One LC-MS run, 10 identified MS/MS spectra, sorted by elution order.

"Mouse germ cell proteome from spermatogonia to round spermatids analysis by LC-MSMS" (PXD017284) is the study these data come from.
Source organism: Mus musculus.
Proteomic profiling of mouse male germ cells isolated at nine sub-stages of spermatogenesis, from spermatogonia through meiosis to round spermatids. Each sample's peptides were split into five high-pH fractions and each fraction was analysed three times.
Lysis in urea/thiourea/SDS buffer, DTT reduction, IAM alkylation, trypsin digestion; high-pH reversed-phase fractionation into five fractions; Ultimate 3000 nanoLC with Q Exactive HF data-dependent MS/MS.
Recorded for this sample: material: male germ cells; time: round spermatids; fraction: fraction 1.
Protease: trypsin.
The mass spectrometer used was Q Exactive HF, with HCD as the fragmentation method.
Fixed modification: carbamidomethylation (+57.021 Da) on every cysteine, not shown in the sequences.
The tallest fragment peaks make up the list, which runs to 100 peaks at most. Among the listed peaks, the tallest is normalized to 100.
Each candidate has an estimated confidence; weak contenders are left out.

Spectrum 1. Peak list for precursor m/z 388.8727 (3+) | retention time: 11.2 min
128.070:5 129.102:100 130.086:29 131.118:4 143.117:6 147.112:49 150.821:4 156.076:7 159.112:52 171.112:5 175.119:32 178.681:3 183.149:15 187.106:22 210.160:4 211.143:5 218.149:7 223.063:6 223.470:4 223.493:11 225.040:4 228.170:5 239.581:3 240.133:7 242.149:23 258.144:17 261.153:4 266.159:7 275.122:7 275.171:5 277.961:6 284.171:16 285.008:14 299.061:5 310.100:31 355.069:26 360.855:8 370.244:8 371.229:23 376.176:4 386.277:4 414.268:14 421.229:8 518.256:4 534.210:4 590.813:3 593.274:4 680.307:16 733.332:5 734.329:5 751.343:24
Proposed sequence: KVSVASGDHHK [high]
Molecular formula: C49H81N17O16
Precursor error: -7.2 ppm
Ions assigned:
* 129.10 = y1-H2O
* 130.09 = y1-NH3
* 147.11 = y1
* 210.16 = b2-H2O
* 211.14 = b2-NH3
* 228.17 = b2
* 240.13 = int SVA-H2O
* 258.14 = int SVA
* 266.16 = y2-H2O
* 284.17 = y2
* 376.18 = y7 2+
* 386.28 = a4
* 414.27 = b4
* 421.23 = y3
* 593.27 = y5
* 680.31 = y6
* 733.33 = y7-H2O
* 751.34 = y7

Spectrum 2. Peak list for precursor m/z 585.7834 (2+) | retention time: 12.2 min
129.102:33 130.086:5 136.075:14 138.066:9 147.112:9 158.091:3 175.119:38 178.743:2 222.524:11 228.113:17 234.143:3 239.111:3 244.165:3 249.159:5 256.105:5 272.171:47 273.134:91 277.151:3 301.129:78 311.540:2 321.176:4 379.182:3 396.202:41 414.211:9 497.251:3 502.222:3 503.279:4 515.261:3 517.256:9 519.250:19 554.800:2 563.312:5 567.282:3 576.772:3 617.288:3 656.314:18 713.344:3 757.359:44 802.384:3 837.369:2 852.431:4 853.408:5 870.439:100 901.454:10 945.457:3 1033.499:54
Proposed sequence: HYLTHSQER [high]
Molecular formula: C50H75N17O16
Precursor error: -4.7 ppm
Ions assigned:
* 136.08 = immonium Y
* 158.09 = y1-NH3
* 175.12 = y1
* 239.11 = int TH
* 249.16 = int YL-CO
* 273.13 = a2
* 277.15 = int YL
* 301.13 = b2
* 379.18 = y6 2+
* 396.20 = b3-H2O
* 414.21 = b3
* 497.25 = b4-H2O
* 502.22 = y4-NH3
* 515.26 = b4
* 517.26 = y8 2+
* 519.25 = y4
* 576.77 = precursor-H2O 2+
* 656.31 = y5
* 757.36 = y6
* 852.43 = y7-H2O
* 853.41 = y7-NH3
* 870.44 = y7
* 1033.50 = y8

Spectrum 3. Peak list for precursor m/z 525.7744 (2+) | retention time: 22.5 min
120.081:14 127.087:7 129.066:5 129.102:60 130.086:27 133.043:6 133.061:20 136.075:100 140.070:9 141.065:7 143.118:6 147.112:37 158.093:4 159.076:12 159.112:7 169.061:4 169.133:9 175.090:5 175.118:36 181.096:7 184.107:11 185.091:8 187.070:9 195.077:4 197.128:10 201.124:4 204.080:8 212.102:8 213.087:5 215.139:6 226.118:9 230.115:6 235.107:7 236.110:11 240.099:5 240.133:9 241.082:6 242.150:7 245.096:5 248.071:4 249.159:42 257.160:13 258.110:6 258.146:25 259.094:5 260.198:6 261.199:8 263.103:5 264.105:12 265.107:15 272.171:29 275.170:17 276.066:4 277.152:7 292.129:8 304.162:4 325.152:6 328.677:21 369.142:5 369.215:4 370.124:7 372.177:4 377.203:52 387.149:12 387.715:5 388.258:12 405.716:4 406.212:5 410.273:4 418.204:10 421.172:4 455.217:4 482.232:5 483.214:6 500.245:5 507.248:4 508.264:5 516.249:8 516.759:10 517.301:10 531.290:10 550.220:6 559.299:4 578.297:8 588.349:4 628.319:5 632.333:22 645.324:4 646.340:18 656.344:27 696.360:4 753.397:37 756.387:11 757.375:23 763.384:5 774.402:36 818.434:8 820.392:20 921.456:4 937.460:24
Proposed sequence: IYQEEIQK [high]
Molecular formula: C47H75N11O16
Precursor error: -4.8 ppm
Ions assigned:
* 129.10 = y1-H2O
* 130.09 = y1-NH3
* 136.08 = immonium Y
* 147.11 = y1
* 249.16 = a2
* 257.16 = y2-H2O
* 258.15 = y2-NH3
* 275.17 = y2
* 277.15 = b2
* 369.14 = int QEE-H2O
* 372.18 = int EEI
* 387.15 = int QEE
* 388.26 = y3
* 421.17 = int YQE
* 516.25 = b4-H2O
* 517.30 = y4
* 628.32 = y5-H2O
* 646.34 = y5
* 756.39 = y6-H2O
* 757.38 = y6-NH3
* 774.40 = y6
* 937.46 = y7
Likely also present: QTGMTLNER/2 at m/z 525.25, with y1 175.12, b2 230.12, y2 304.16, y3 418.20, y4 531.29, y5 632.33, y7 820.39

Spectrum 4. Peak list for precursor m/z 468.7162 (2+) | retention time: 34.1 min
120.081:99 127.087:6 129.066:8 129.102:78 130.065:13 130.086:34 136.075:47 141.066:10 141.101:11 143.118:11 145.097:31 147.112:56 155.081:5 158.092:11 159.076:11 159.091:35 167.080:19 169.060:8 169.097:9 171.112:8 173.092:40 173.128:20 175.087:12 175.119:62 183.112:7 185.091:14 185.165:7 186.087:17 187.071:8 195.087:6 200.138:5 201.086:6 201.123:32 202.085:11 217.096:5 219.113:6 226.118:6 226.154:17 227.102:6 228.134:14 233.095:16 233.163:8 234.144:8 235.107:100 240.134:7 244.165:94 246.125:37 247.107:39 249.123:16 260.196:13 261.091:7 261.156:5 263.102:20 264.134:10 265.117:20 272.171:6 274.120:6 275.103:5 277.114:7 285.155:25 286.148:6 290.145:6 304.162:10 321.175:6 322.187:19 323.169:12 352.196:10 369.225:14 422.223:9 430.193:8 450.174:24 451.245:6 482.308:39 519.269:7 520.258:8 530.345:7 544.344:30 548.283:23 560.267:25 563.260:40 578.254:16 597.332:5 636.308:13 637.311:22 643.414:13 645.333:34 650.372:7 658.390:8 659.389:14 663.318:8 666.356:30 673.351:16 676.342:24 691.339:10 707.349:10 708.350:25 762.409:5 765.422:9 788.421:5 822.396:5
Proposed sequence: EMILCDR [fairly high]
Molecular formula: C37H65N11O13S2
Precursor error: -2.8 ppm
Ions assigned:
* 158.09 = y1-NH3
* 175.12 = y1
* 233.10 = a2
* 261.09 = b2
* 290.15 = y2
* 450.17 = y3
* 563.26 = y4
* 676.34 = y5

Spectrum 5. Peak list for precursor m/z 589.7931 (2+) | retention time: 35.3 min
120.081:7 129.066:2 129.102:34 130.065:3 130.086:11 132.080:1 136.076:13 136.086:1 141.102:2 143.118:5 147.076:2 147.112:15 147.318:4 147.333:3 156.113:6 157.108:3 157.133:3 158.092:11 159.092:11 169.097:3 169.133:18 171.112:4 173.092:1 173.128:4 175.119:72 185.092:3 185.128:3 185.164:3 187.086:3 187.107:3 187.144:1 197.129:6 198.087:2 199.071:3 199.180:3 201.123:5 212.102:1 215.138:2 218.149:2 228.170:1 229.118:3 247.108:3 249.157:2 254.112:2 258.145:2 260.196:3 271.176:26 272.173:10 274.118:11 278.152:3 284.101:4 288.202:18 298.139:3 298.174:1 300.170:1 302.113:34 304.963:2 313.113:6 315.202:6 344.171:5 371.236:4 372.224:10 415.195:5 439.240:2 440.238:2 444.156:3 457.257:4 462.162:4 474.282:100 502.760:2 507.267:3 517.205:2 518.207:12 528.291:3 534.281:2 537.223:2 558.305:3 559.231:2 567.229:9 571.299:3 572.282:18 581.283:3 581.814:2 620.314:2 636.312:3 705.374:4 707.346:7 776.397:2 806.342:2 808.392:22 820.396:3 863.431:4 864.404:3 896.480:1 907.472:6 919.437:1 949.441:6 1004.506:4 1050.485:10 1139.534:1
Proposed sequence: KTEDFWGPAK [fairly high]
Molecular formula: C55H79N13O16
Precursor error: -4.3 ppm
Ions assigned:
* 120.08 = immonium F
* 129.10 = y1-H2O
* 130.09 = y1-NH3
* 147.11 = y1
* 159.09 = immonium W
* 201.12 = y2-NH3
* 218.15 = y2
* 298.17 = y3-NH3
* 315.20 = y3
* 372.22 = y4
* 558.31 = y5
* 581.28 = precursor-NH3 2+
* 705.37 = y6
* 820.40 = y7
* 949.44 = y8
* 1050.49 = y9

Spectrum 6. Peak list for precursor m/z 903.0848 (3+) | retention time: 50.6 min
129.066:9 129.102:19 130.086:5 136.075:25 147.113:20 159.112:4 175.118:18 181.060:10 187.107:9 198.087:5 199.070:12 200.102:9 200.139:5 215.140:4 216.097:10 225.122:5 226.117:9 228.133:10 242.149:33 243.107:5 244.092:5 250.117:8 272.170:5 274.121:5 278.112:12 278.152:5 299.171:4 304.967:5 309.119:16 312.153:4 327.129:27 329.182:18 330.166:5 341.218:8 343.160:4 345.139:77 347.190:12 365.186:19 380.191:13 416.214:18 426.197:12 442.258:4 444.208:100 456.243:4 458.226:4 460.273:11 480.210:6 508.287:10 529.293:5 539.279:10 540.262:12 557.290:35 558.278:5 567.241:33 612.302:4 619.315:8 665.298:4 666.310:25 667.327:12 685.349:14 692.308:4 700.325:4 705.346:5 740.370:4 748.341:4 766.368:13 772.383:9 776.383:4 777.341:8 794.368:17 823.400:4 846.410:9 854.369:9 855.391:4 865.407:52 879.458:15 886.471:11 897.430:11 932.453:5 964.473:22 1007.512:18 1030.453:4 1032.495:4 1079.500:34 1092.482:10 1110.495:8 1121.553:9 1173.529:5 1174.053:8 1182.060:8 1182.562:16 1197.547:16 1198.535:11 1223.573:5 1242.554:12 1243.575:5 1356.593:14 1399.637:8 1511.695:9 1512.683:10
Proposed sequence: ESQPGPQKEELQNYDVAQVSDSMK [high]
Molecular formula: C113H179N31O44S
Precursor error: -4.3 ppm
Ions assigned:
* 129.10 = y1-H2O
* 130.09 = y1-NH3
* 136.08 = immonium Y
* 147.11 = y1
* 199.07 = b2-H2O
* 278.15 = y2
* 299.17 = int VAQ
* 327.13 = b3-H2O
* 345.14 = b3
* 365.19 = y3
* 380.19 = int QPGP
* 480.21 = y4
* 508.29 = int PGPQK
* 567.24 = y5
* 612.30 = b11 2+
* 666.31 = y6
* 667.33 = b12-H2O 2+
* 777.34 = y7-NH3
* 794.37 = y7
* 855.39 = y15-NH3 2+
* 865.41 = y8
* 964.47 = y9
* 1079.50 = y10
* 1092.48 = b10-H2O
* 1110.50 = b10
* 1173.53 = y21-NH3 2+
* 1182.06 = y21 2+
* 1182.56 = y21 2+ 13C
* 1223.57 = b11
* 1242.55 = y11
* 1356.59 = y12

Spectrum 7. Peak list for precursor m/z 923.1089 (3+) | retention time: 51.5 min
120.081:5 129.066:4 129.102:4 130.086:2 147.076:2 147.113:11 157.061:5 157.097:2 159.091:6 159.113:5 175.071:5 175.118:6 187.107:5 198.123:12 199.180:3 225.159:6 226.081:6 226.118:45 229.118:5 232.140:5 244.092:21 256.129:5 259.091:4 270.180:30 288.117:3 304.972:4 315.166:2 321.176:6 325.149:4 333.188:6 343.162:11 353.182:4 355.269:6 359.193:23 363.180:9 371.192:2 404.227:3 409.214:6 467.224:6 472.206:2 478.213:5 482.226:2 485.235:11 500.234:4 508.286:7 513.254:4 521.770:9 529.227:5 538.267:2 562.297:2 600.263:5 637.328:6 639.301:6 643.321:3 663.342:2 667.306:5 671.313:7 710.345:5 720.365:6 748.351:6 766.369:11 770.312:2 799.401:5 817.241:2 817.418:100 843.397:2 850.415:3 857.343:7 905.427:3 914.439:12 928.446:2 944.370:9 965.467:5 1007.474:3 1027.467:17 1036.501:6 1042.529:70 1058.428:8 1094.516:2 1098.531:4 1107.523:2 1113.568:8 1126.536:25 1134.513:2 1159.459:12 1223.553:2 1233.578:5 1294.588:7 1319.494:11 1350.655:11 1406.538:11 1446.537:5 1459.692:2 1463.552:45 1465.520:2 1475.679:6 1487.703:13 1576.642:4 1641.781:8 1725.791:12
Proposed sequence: SSSVEEASLHVPSGSEAAPQPGTSAAWK [fairly high]
Molecular formula: C118H183N33O44
Precursor error: -1.7 ppm
Ions assigned:
* 129.10 = y1-H2O
* 130.09 = y1-NH3
* 147.08 = a2
* 147.11 = y1
* 157.06 = b2-H2O
* 159.09 = immonium W
* 159.11 = int SV-CO
* 175.07 = b2
* 187.11 = int SV
* 198.12 = int PQ-CO
* 226.12 = int PQ
* 229.12 = int VE
* 244.09 = b3-H2O
* 256.13 = int PGT
* 259.09 = int EE
* 288.12 = int EAS
* 333.19 = y2
* 343.16 = b4-H2O
* 404.23 = y3
* 409.21 = y8 2+
* 472.21 = b5-H2O
* 485.24 = int PGTSAA
* 513.25 = y10-NH3 2+
* 521.77 = y10 2+
* 529.23 = int PSGSEA
* 562.30 = y5
* 663.34 = y6
* 720.37 = y7
* 799.40 = y8-H2O
* 817.42 = y8
* 928.45 = y9-NH3
* 1027.47 = b10
* 1042.53 = y10
* 1094.52 = b23-H2O 2+
* 1113.57 = y11
* 1126.54 = b11
* 1641.78 = y17
* 1725.79 = b18
Likely also present: VGLIGSCTNSSYEDMGR/2 at m/z 923.41, with b2 157.10, y1 175.12, y2 232.14, b3 270.18, y3 363.18, y6 770.31, y7 857.34, y8 944.37, y10 1159.46, y11 1319.49, y13 1463.55, y14 1576.64

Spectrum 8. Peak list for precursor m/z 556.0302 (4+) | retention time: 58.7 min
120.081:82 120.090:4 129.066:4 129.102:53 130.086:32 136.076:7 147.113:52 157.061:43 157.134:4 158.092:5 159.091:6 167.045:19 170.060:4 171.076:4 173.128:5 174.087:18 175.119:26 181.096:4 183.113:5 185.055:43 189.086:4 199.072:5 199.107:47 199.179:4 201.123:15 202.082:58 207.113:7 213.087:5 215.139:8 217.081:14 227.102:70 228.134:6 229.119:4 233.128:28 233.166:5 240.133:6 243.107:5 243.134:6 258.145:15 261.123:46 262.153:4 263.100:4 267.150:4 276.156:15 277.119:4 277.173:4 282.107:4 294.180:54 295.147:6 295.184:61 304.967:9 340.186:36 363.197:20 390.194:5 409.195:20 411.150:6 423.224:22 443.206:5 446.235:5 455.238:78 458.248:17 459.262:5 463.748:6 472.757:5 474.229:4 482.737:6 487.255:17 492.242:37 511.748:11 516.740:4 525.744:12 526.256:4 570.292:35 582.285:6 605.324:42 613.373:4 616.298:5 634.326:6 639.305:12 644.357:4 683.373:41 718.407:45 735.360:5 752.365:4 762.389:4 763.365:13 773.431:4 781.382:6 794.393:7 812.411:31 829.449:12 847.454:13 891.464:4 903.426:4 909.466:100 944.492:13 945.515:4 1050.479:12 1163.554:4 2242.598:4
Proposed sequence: RKGEESESFLNPELLETSR [high]
Molecular formula: C94H153N27O35
Precursor error: -4.7 ppm
Ions assigned:
* 120.08 = immonium F
* 158.09 = y1-NH3
* 175.12 = y1
* 262.15 = y2
* 340.19 = int PEL
* 363.20 = y3
* 443.21 = b8-H2O 2+
* 463.75 = y8-H2O 2+
* 472.76 = y8 2+
* 474.23 = y4-H2O
* 492.24 = y4
* 516.74 = b9-H2O 2+
* 525.74 = b9 2+
* 582.29 = b10 2+
* 605.32 = y5
* 639.31 = b11 2+
* 718.41 = y6
* 752.37 = b13 2+
* 829.45 = y7-H2O
* 847.45 = y7
* 903.43 = b8
* 944.49 = y8
* 1050.48 = b9
* 1163.55 = b10

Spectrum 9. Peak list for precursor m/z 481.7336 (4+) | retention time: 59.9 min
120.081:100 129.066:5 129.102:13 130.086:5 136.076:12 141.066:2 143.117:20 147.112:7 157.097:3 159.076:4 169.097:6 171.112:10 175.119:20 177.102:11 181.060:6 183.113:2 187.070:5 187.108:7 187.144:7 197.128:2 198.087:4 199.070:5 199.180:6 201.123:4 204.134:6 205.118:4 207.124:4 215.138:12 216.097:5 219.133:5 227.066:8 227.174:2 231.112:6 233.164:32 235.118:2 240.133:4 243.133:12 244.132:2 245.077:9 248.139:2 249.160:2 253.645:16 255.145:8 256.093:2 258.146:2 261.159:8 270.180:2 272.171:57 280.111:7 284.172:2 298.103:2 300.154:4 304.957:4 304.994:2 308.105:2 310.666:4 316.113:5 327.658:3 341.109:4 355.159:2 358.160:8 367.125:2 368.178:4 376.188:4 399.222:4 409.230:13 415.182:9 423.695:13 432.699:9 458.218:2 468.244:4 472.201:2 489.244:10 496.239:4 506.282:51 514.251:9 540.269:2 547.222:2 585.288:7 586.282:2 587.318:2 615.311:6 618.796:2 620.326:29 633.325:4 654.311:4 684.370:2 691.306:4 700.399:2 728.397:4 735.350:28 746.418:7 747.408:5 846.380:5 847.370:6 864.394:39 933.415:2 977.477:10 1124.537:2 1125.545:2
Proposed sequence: VGIEDASQFIEDNPHPR [high]
Molecular formula: C83H126N24O29
Precursor error: -3.6 ppm
Ions assigned:
* 120.08 = immonium F
* 129.10 = a2
* 141.07 = int AS-H2O
* 143.12 = int GI-CO
* 157.10 = b2
* 159.08 = int AS
* 171.11 = int GI
* 175.12 = y1
* 187.07 = int DA
* 198.09 = int SQ-H2O
* 205.12 = y3 2+
* 207.12 = int PH-CO
* 215.14 = int IE-CO
* 216.10 = int SQ
* 227.07 = int ED-H2O
* 233.16 = int FI-CO
* 235.12 = int PH
* 243.13 = int IE
* 245.08 = int ED
* 253.65 = y4 2+
* 255.15 = y2-NH3
* 261.16 = int FI
* 270.18 = b3
* 272.17 = y2
* 298.10 = int EDA-H2O
* 300.15 = int GIE
* 310.67 = y5 2+
* 316.11 = int EDA
* 358.16 = int IED
* 368.18 = y6 2+
* 399.22 = b4
* 409.23 = y3
* 415.18 = int GIED
* 423.70 = y7-H2O 2+
* 432.70 = y7 2+
* 472.20 = int IEDN
* 489.24 = y8 2+
* 496.24 = b5-H2O
* 506.28 = y4
* 514.25 = b5
* 585.29 = b6
* 620.33 = y5
* 654.31 = b7-H2O
* 735.35 = y6
* 846.38 = y7-H2O
* 847.37 = y7-NH3
* 864.39 = y7
* 977.48 = y8
* 1124.54 = y9
* 1125.55 = y9 13C

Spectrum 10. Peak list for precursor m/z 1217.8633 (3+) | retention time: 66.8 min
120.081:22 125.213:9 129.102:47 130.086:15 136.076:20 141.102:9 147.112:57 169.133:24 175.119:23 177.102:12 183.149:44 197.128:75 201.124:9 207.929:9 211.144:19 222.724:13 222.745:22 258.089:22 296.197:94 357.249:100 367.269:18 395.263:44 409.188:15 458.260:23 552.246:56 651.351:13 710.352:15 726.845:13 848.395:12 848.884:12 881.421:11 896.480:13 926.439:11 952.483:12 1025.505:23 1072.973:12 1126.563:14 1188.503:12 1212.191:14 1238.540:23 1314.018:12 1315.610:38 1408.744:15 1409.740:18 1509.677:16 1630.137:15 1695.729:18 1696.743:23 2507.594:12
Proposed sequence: VPVVKEEDEPEEEDEEEMGHAETYAEYMPIK [fairly high]
Molecular formula: C157H235N35O61S2
Precursor error: -3.4 ppm
Ions assigned:
* 129.10 = y1-H2O
* 130.09 = y1-NH3
* 136.08 = immonium Y
* 147.11 = y1
* 169.13 = a2
* 183.15 = int PI-CO
* 197.13 = b2
* 211.14 = int PI
* 296.20 = b3
* 357.25 = y3
* 367.27 = a4
* 395.26 = b4
* 651.35 = y5
* 726.85 = y12 2+
* 896.48 = b8
* 1025.51 = b9
* 1212.19 = precursor-NH3 3+
* 1314.02 = y22 2+
* 1315.61 = y11
* 1509.68 = b13